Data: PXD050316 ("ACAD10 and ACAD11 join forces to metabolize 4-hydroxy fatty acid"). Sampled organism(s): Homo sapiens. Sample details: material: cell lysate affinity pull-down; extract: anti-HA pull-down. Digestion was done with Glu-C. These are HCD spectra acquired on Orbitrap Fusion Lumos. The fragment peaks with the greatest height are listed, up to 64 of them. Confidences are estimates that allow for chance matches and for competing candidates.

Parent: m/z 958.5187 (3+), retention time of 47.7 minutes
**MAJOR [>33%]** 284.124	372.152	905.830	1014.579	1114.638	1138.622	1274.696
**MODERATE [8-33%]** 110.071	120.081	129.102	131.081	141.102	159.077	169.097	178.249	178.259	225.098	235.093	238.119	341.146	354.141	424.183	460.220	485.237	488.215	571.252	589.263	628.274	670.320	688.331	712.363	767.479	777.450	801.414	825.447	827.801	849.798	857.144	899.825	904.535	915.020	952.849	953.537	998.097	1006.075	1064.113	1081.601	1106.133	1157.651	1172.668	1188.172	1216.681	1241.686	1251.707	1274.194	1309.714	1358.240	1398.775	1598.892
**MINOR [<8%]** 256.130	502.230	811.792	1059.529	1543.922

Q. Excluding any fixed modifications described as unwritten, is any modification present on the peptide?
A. No, none.

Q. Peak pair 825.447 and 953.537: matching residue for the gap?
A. The distance between the peaks is 128.090, which fits the residue mass of lysine (K), 128.095.

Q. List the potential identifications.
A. GTPADGFTVLSTKSLFLGQKLNLIHSE, 0.99

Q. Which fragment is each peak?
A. 110.071: imm. H | 120.081: imm. F | 131.081: a2 | 141.102: internal PA-CO | 159.077: b2 | 169.097: internal PA | 225.098: internal HS | 235.093: y2 | 238.119: b3-H2O | 256.130: b3 | 284.124: internal PAD | 341.146: internal PADG | 354.141: y3-H2O | 372.152: y3 | 424.183: b5-H2O | 485.237: y4 | 488.215: internal PADGF | 589.263: internal PADGFT | 628.274: b7-H2O | 712.363: y6 | 825.447: y7 | 905.830: y25+++ | 952.849: precursor-NH3+++ | 953.537: y8 | 1014.579: y18++ | 1064.113: y19++ | 1081.601: y9 | 1106.133: y20-NH3++ | 1114.638: y20++ | 1138.622: y10 | 1188.172: y21++ | 1216.681: y22++ | 1251.707: y11 | 1274.194: y23++ | 1274.696: y23++ 13C | 1309.714: y24++ | 1358.240: y25++ | 1398.775: y12 | 1598.892: y14